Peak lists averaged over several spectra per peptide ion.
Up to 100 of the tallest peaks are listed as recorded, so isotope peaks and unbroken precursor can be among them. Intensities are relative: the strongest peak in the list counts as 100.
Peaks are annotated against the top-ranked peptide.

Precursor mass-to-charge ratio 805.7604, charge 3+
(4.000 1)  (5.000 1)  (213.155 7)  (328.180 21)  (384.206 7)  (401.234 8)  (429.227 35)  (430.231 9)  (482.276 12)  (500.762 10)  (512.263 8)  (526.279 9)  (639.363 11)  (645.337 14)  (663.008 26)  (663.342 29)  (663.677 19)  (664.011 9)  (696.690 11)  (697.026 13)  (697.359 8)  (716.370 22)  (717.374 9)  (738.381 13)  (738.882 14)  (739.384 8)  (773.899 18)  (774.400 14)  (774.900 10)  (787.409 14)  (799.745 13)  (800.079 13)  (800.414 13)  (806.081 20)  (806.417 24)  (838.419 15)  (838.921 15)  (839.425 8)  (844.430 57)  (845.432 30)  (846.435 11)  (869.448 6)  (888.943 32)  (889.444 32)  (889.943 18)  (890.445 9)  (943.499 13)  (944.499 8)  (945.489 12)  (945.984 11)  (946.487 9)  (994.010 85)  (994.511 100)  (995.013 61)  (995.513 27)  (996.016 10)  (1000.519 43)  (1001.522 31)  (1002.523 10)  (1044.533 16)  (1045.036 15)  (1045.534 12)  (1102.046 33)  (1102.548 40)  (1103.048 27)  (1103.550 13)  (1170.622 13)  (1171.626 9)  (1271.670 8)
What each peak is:
b2 213.155
b3 328.180
a4 401.234
b4 429.227
b4 M+1 430.231
y4 482.276
y10^2 500.762
PITEA internal 512.263
b5 526.279
b6 639.363
y5 645.337
y21^3 696.690
y21^3 M+1 697.026
y21^3 M+2 697.359
y6 716.370
y6 M+1 717.374
y15^2 738.381
y15^2 M+1 738.882
y15^2 M+2 739.384
y16^2 773.899
y16^2 M+1 774.400
y16^2 M+2 774.900
y7 787.409
p-H2O^3 799.745
p-H2O^3 M+1 800.079
p-H2O^3 M+2 800.414
y17^2 838.419
y17^2 M+1 838.921
y17^2 M+2 839.425
y8 844.430
y8 M+1 845.432
y8 M+2 846.435
b8 869.448
y18^2 888.943
y18^2 M+1 889.444
y18^2 M+2 889.943
y18^2 M+3 890.445
y9 943.499
y9 M+1 944.499
y19^2 945.489
y19^2 M+1 945.984
y19^2 M+2 946.487
y20^2 994.010
y20^2 M+1 994.511
y20^2 M+2 995.013
y20^2 M+3 995.513
y10 1000.519
y10 M+1 1001.522
y10 M+2 1002.523
y21^2 1044.533
y21^2 M+1 1045.036
y21^2 M+2 1045.534
y22^2 1102.046
y22^2 M+1 1102.548
y22^2 M+2 1103.048
y22^2 M+3 1103.550
y12 1170.622
y12 M+1 1171.626
y13 1271.670
Leading candidate: VLDTPITEAGFTGIGVGAAYHGLR [near certain]
Monoisotopic mass: 2414.2594 Da | Explained intensity: 89% | Bond coverage: 17 of 23

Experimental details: Organism: Zea mays. The technique used to fragment the peptides was CID.